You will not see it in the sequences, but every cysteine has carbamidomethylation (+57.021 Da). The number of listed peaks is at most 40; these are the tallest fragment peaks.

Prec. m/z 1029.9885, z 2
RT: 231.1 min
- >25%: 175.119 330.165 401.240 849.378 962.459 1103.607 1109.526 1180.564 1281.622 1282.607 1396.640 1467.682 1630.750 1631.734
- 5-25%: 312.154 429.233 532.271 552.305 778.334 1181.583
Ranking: {"LTDVYADTAFLAMDLEDR": "almost certain"}
PTMs: none | Molecular formula: C90H139N21O32S | Backbone bonds with an ion: 11 of 17 | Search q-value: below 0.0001 | From protein: Aminoglycoside phosphotransferase domain-containing protein (PP_4684, Q88DY4) | Position in protein: 242-259 | Observed mass: 2057.962 Da
Fragment matches: 1630.750 y14 | 1467.682 y13 | 330.165 b3 | 1396.640 y12 | 849.378 y7 | 1109.526 y9 | 1281.622 b12 | 962.459 y8 | 1180.564 y10 | 401.240 a4 | 175.119 y1 | 778.334 y6 | 312.154 b3-H2O | 429.233 b4 | 532.271 y4

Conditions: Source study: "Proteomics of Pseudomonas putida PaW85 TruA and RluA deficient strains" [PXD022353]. The sample analysed here came from Pseudomonas putida KT2440. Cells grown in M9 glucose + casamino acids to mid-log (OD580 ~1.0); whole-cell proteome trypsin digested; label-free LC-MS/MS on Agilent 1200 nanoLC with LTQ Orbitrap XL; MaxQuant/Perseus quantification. Sample conditions: strain: PaW85 (KT2440 isogenic); material: whole cells; genotype: rluA deletion; medium: M9 glucose + casamino acids; time: mid-log phase. Enzyme used for proteolysis: trypsin. Tandem mass spectra were obtained on LTQ Orbitrap XL.